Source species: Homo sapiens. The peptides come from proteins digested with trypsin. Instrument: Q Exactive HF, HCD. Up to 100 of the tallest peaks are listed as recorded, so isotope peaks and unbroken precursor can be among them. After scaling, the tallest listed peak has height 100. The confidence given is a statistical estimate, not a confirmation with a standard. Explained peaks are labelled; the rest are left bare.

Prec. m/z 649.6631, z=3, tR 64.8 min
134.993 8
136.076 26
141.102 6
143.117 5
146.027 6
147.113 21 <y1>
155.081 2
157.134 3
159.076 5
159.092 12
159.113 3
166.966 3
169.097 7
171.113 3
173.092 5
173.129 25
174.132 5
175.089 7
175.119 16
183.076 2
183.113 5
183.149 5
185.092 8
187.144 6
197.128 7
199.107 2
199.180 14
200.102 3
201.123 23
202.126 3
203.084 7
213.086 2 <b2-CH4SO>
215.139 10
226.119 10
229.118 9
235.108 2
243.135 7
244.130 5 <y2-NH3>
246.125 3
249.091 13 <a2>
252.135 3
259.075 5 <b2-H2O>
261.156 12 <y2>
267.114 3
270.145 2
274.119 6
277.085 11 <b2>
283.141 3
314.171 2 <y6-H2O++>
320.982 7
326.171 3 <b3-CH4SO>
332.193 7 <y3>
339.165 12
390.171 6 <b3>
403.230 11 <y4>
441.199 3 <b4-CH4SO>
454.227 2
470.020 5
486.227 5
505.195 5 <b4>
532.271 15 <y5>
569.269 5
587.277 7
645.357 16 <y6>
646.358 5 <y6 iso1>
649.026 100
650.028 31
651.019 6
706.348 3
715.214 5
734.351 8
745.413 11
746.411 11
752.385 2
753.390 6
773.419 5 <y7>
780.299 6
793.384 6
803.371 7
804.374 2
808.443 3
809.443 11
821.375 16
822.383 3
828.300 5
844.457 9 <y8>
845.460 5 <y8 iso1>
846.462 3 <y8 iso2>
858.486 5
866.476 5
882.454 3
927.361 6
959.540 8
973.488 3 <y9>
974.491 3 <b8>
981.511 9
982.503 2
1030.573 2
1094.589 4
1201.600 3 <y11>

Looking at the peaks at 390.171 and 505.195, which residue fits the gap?
The gap equals 115.024 and corresponds to aspartate (D), which has a residue mass of 115.027.

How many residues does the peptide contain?
17 residues in total.

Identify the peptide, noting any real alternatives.
M[Oxidation]EIDLKDLEAQIEAANK
Conf.: 99%
Close rivals: none

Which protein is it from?
Myosin-10 (MYH10, P35580), residues 1622 to 1638.